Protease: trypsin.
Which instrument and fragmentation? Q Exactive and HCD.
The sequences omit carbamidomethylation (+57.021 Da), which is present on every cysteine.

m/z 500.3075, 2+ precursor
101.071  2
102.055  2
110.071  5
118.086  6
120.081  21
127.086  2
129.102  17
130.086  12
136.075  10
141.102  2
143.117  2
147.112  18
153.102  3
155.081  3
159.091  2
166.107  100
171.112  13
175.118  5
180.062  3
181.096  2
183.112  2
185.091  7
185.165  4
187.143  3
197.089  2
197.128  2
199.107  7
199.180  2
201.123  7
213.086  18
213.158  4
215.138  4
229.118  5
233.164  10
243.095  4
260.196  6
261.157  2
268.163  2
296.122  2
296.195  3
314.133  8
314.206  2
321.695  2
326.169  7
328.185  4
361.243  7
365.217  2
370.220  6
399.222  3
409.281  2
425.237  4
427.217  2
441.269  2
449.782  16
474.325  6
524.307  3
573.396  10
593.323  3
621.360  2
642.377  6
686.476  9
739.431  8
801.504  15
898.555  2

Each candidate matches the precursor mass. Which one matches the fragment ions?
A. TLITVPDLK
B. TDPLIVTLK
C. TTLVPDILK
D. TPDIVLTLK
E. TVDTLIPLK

Option D, TPDIVLTLK. b and y ions matched in the spectrum: 5 for A, 9 for B, 4 for C, 12 for D and 5 for E.

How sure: confident
Fragment assignments: y1+ at 147.11, y2+ at 260.20, y3+ at 361.24, y4+ at 474.33, y5+ at 573.40, y6+ at 686.48, y7+ at 801.50, y8+ at 898.56, y8++ at 449.78, b2+ at 199.11, b3+ at 314.13, b4+ at 427.22, y1-H2O+ at 129.10, y1-NH3+ at 130.09, y8-NH3++ at 441.27, b2-H2O+ at 181.10, b3-H2O+ at 296.12, b6-H2O+ at 621.36, a2+ at 171.11, a4+ at 399.22, int VLT-H2O at 296.20, int VLT at 314.21, int PDI at 326.17, int DIV at 328.19, int PDIV at 425.24